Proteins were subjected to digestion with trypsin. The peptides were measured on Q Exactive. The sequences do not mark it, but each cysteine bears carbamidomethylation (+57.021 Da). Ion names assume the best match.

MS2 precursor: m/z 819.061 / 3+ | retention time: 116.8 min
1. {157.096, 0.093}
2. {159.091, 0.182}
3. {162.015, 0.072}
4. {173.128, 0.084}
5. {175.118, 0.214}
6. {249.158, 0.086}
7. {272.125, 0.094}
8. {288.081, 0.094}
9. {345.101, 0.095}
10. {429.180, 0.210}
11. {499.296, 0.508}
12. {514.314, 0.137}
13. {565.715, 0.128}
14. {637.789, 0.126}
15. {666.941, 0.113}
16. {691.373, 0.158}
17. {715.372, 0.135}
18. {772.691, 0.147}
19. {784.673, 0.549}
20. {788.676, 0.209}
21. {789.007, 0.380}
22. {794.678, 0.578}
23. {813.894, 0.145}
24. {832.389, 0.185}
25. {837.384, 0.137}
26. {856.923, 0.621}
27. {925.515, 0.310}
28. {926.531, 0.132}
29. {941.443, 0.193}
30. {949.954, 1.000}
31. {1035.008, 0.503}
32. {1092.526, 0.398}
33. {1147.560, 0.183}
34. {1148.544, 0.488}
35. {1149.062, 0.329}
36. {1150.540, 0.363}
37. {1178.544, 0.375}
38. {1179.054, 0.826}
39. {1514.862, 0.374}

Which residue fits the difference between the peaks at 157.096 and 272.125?
That is a gap of 115.029, so it matches aspartate (D) (residue mass 115.027).

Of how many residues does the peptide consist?
Peptide length = 20 residues.

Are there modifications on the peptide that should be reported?
No, there is none to report.

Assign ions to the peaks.
157.096 is b2 | 159.091 is imm. W | 175.118 is y1 | 272.125 is b3 | 288.081 is int. GDD | 345.101 is int. GDDG | 691.373 is y10++ | 715.372 is y5 | 856.923 is y13++ | 925.515 is y7 | 941.443 is y14-NH3++ | 949.954 is y14++ | 1035.008 is y16++ | 1092.526 is y17++ | 1178.544 is y19++ | 1179.054 is y19++ isotope

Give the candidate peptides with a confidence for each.
VGDDGLWSEDRWNPLYYTIR
Confidence in the match: high, 99%

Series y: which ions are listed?
y1, y5, y7, y10, y13, y14, y16, y17 and y19.

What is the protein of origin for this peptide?
Nitrite oxidoreductase beta subunit (nxrB, U6BKS5), residues 272 to 291.

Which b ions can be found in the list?
b2 and b3.